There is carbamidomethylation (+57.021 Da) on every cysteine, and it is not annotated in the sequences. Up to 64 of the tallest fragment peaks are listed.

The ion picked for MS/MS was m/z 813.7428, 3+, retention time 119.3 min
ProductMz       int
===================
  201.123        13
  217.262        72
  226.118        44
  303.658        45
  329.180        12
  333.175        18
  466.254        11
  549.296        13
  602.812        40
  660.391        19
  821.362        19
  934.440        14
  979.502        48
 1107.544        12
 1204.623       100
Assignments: 1204.623 = y11, 979.502 = y9, 226.118 = internal PQ, 602.812 = y11++, 821.362 = b7, 660.391 = y6, 333.175 = y3, 934.440 = b8, 201.123 = b2, 1107.544 = y10, 329.180 = b3
Best match: LSQVYDDIVAMPQGFDTIIGEK (very likely)
Precursor mass error: +1.1 ppm; Share of listed intensity explained: 71%; Protein: ATP-binding cassette domain-containing protein (IGS65_005305, A0AAX1K0N9); Position in protein: 453-474; Observed mass: 2438.207 Da; Order not shown by the fragments: L1-S2, V4-D7, V9-M11, G14-D16, T17-I19, G20-K22

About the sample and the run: The sample comes from Streptococcus mutans serotype C. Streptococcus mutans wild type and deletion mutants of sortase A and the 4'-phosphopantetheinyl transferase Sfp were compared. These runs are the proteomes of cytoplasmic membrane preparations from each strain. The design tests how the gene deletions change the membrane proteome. Sample conditions: material: cytoplasmic membrane; medium: Terleckyj defined medium; genotype: wild type. Digested with trypsin. The measurements were made on Q Exactive HF.